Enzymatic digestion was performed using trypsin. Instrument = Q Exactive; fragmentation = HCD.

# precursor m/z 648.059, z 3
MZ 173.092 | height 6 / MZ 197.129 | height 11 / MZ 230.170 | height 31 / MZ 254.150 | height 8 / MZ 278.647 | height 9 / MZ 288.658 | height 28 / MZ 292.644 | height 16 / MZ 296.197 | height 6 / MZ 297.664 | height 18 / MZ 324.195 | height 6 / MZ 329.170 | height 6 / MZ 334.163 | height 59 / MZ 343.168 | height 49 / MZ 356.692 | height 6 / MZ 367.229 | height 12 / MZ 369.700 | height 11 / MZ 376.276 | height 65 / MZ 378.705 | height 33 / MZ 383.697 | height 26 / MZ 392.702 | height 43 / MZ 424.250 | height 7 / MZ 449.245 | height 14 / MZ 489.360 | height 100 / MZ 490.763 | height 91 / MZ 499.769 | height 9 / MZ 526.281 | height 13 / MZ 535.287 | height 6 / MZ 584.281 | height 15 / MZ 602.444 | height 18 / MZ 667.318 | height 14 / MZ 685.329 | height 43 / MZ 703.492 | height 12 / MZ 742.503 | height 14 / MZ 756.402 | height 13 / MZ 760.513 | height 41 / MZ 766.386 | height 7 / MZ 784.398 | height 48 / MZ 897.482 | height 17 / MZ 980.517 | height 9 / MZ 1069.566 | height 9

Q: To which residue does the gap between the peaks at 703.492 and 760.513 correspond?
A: A difference of 57.021 is observed; it matches glycine (G), residue mass 57.021.

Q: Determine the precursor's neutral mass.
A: The expression (m/z − 1.00728) × 3 evaluates to 1941.155 Da.

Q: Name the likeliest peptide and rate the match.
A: {"(tmt)-HGC(cam)TVLTALGTILK(tmt)": 0.99}

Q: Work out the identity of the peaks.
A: 173.092 int TA | 230.170 intact tag | 292.644 b3++ | 334.163 b4-H2O++ | 343.168 b4++ | 367.229 b1+ | 376.276 y1+ | 383.697 b5-H2O++ | 392.702 b5++ | 424.250 b2+ | 449.245 b6++ | 489.360 y2+ | 490.763 b7-H2O++ | 499.769 b7++ | 526.281 b8-H2O++ | 535.287 b8++ | 584.281 b3+ | 602.444 y3+ | 667.318 b4-H2O+ | 685.329 b4+ | 703.492 y4+ | 742.503 y5-H2O+ | 756.402 a5+ | 760.513 y5+ | 766.386 b5-H2O+ | 784.398 b5+ | 897.482 b6+ | 980.517 b7-H2O+ | 1069.566 b8+